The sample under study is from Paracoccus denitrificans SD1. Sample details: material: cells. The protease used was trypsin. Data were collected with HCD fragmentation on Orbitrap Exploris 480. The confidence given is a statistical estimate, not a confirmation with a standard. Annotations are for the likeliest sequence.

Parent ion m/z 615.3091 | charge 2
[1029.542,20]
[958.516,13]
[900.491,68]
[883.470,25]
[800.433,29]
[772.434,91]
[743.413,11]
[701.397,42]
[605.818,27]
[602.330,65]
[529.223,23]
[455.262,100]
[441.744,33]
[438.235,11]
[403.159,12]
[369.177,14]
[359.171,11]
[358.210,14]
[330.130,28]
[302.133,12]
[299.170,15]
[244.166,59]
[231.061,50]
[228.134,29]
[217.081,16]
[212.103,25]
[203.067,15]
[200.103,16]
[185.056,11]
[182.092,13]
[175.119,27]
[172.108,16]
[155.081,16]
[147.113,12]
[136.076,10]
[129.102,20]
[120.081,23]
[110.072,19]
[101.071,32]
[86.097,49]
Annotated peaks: y1 +K = 147.113; y2 +P = 244.166; y3 +N = 358.210; y4 +P = 455.262; y5 +F = 602.330; y6 +V = 701.397; y7 +A = 772.434; y8 +Q = 900.491; b2 +DD = 231.061; b3 +V = 330.130; b5 +QA = 529.223; y1-H2O = 129.102; y4-NH3 = 438.235; y8-NH3 = 883.470; a2 = 203.067; a3 = 302.133; QA-CO internal = 172.108; QA internal = 200.103; PN internal = 212.103; VQ internal = 228.134; VQA internal = 299.170; FPN internal = 359.171; immonium Q = 101.071; immonium F = 120.081
Candidates, best first:
#1 DDVQAVFPNPK (99%)
Modifications: none
Theoretical neutral mass: 1228.6088 Da
Explained intensity: 72%
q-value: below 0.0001
Source protein: Sulfate ABC transporter, periplasmic sulfate-binding protein (Pden_1798, A1B301)
Species: Paracoccus denitrificans
Observed mass: 1228.604 Da
Residues whose order the peaks leave open: none